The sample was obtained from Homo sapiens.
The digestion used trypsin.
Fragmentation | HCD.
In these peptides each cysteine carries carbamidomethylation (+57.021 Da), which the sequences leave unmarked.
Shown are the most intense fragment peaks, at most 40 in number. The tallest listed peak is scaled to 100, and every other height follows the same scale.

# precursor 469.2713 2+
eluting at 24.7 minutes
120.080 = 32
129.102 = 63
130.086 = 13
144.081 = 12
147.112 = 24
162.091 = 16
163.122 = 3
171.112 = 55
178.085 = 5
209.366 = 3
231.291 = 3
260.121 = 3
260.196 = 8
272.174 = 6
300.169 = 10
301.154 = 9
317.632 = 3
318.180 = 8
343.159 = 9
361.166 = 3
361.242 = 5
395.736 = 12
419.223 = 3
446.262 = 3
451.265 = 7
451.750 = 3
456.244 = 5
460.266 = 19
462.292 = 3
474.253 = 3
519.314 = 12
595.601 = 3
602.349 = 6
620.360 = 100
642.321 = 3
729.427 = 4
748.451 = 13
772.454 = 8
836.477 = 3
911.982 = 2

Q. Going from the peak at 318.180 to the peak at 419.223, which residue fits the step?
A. Spacing 101.043 -> threonine (T), residue mass 101.048.

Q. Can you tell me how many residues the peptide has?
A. 8 residues long.

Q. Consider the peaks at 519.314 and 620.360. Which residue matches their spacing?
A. Observed difference: 101.046. Matching residue: threonine (T). Residue mass: 101.048.

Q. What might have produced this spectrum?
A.
#1 (+42.01)-FKTGTTLK, probability 0.99

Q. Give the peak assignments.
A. 120.080 [immonium F], 129.102 [y1-18], 130.086 [y1-17], 147.112 [y1], 162.091 [a1], 260.121 [internal TGT], 260.196 [y2], 300.169 [b2-18], 301.154 [b2-17], 318.180 [b2], 361.242 [y3], 419.223 [b3], 460.266 [precursor-18(2+)], 462.292 [y4], 519.314 [y5], 602.349 [y6-18], 620.360 [y6], 748.451 [y7]

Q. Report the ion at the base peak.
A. The peak at m/z 620.360 comes from y6, that is, the last 6 residues (TGTTLK), charge 1+.

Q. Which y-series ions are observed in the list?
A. y1, y2, y3, y4, y5, y6 and y7.

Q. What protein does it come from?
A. C4b-binding protein alpha chain (C4BPA, P04003), residues 71 to 78.